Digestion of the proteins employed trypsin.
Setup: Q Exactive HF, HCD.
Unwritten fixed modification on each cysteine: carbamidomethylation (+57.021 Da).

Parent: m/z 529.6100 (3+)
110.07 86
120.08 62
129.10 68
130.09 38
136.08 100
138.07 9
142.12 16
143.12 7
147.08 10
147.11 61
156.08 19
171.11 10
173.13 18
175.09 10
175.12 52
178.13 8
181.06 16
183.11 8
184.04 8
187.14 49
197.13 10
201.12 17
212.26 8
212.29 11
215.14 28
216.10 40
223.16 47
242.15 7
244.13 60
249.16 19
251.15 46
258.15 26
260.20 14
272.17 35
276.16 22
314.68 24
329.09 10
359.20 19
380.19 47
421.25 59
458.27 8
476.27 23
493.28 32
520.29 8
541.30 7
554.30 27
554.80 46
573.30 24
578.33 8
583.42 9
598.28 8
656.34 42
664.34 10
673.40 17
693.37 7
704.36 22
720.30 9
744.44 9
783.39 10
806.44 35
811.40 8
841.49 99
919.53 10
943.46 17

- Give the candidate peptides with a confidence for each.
  LEHLYLNNNSIEK (prob. 99%)

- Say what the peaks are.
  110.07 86 H immonium
120.08 62 unknown
129.10 68 y1-H2O
130.09 38 y1-NH3
136.08 100 Y immonium
138.07 9 unknown
142.12 16 unknown
143.12 7 unknown
147.08 10 unknown
147.11 61 y1
156.08 19 unknown
171.11 10 unknown
173.13 18 unknown
175.09 10 unknown
175.12 52 unknown
178.13 8 unknown
181.06 16 unknown
183.11 8 unknown
184.04 8 unknown
187.14 49 unknown
197.13 10 unknown
201.12 17 unknown
212.26 8 unknown
212.29 11 unknown
215.14 28 a2
216.10 40 unknown
223.16 47 unknown
242.15 7 unknown
244.13 60 unknown
249.16 19 unknown
251.15 46 unknown
258.15 26 y2-H2O
260.20 14 unknown
272.17 35 unknown
276.16 22 y2
314.68 24 unknown
329.09 10 unknown
359.20 19 unknown
380.19 47 b3
421.25 59 unknown
458.27 8 unknown
476.27 23 y4
493.28 32 b4
520.29 8 unknown
541.30 7 unknown
554.30 27 unknown
554.80 46 unknown
573.30 24 y5-NH3
578.33 8 unknown
583.42 9 unknown
598.28 8 unknown
656.34 42 b5
664.34 10 y11-NH3++
673.40 17 unknown
693.37 7 unknown
704.36 22 y6
720.30 9 unknown
744.44 9 unknown
783.39 10 unknown
806.44 35 unknown
811.40 8 unknown
841.49 99 unknown
919.53 10 unknown
943.46 17 unknown

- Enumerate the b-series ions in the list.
  b3, b4 and b5.